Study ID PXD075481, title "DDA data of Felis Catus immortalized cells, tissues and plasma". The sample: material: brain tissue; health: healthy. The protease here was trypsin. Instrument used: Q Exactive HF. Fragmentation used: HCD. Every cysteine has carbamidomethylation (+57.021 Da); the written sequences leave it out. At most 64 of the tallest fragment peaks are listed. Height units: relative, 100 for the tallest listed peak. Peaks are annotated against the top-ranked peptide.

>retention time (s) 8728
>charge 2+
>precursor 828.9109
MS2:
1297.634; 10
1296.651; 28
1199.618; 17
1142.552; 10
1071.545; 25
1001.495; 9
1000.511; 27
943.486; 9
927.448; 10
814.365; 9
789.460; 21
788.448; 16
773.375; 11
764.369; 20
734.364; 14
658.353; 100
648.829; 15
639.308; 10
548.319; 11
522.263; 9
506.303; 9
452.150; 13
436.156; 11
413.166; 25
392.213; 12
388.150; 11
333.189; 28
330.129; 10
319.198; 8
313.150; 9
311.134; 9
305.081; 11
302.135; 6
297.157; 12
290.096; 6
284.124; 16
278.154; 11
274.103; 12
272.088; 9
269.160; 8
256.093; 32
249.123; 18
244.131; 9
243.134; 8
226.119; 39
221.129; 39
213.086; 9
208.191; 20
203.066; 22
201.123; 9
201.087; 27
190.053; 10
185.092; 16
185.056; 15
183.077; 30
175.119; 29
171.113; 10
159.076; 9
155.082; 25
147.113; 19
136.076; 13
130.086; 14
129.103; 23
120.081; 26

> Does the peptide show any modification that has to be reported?
No, none.

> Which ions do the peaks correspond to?
| m/z | ion |
|---|---|
| 175.119 | y1 +R |
| 333.189 | y3 +SA |
| 658.353 | y6 +PLD |
| 773.375 | y7 +D |
| 943.486 | y9 +GL |
| 1000.511 | y10 +G |
| 1071.545 | y11 +A |
| 1199.618 | y13 +GA |
| 1296.651 | y14 +P |
| 648.829 | y14(2+) |
| 203.066 | b2 +DS |
| 274.103 | b3 +A |
| 185.056 | b2-18 |
| 256.093 | b3-18 |
| 226.119 | int PGA |
| 297.157 | int PGAA |
| 313.150 | int ASPG |

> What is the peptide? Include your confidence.
DSASPGAAGGLDPLDSAR
Confidence: probable, 90%